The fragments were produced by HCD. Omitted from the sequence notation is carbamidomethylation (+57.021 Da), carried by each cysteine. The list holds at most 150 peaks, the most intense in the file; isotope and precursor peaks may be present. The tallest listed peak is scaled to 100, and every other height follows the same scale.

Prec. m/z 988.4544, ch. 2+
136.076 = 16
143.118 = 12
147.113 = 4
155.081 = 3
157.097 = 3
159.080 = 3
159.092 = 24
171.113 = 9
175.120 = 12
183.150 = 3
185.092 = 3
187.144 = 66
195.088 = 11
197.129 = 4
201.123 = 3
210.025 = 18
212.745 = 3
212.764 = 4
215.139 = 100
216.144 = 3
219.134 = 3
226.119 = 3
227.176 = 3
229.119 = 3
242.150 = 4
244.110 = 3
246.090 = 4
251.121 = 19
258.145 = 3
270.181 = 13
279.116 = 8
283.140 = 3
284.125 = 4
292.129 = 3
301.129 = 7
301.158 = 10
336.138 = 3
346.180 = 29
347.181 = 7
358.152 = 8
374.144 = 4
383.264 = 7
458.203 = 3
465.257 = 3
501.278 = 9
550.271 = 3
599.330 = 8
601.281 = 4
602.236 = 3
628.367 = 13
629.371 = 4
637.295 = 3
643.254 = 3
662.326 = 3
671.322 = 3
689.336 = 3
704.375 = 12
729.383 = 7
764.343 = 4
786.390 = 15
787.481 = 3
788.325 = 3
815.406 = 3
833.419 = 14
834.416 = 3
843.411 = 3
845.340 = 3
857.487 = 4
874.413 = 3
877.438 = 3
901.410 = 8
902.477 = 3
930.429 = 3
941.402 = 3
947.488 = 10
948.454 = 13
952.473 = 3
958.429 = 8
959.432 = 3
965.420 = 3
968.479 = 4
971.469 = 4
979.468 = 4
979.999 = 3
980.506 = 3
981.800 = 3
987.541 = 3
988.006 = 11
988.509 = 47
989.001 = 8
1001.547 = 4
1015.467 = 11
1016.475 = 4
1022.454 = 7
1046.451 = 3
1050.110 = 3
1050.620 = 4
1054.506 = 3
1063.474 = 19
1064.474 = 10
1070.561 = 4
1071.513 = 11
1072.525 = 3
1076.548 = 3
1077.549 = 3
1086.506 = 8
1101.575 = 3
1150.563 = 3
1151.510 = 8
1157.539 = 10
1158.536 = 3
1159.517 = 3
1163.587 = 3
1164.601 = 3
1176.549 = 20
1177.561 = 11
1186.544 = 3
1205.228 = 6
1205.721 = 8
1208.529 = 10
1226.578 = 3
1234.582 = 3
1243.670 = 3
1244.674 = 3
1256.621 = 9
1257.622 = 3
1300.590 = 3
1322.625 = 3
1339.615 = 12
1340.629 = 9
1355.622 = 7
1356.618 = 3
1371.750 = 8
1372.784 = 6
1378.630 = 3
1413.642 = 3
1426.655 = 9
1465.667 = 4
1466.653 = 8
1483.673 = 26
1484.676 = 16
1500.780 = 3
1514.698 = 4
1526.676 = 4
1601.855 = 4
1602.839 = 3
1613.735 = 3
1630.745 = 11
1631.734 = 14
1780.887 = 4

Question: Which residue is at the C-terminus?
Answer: Serine, written S.

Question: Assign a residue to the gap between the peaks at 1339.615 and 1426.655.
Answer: The distance between the peaks is 87.040, which fits the residue mass of serine (S), 87.032.

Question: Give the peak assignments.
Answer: y2 +LS 219.13, y6 704.38, y7 +E 833.42, y8 +D 948.45, y9 +D 1063.47, y10 +L 1176.55, y11 +Y 1339.62, y12 +S 1426.66, y13 +G 1483.67, y14 +F 1630.75, b2 +TL 215.14, b3 +M 346.18, b5 +FG 550.27, b6 +S 637.30, b13 1514.70, y2-H2O 201.12, y3-H2O 258.15, y7-H2O 815.41, y8-H2O 930.43, y9-NH3 1046.45, y10-NH3 1159.52, y13-H2O 1465.67, y13-NH3 1466.65, y14-NH3 1613.74, b2-H2O 197.13, a2 187.14, precursor-H2O 2+ 979.47, int(GL-CO) 143.12, int(GL) 171.11, int(LD) 229.12, int(WG) 244.11, int(MF-CO) 251.12, int(MF) 279.12, int(FGS) 292.13, int(NW) 301.13, int(MFG) 336.14, int(NWG) 358.15, Imm-Y 136.08, Imm-W 159.09, b2 isotope 216.14, b3 isotope 347.18, y7 isotope 834.42, y9 isotope 1064.47, y10 isotope 1177.56, y11 isotope 1340.63, y13 isotope 1484.68

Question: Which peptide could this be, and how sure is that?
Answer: TLMFGSYLDDEKNWGLS [0.99]

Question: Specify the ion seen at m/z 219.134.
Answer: Peak at m/z 219.134, assigned y2: the last 2 residues (LS), charge 1+.

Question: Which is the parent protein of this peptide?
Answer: Alpha-1-acid glycoprotein 2 (ORM2, P19652), residues 127 to 143.

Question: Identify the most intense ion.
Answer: Ion b2 is the peak at m/z 215.139: the first 2 residues (TL), charge 1+.

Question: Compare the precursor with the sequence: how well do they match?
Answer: Referenced to the computed m/z of 988.4589, the error is -4.6 ppm.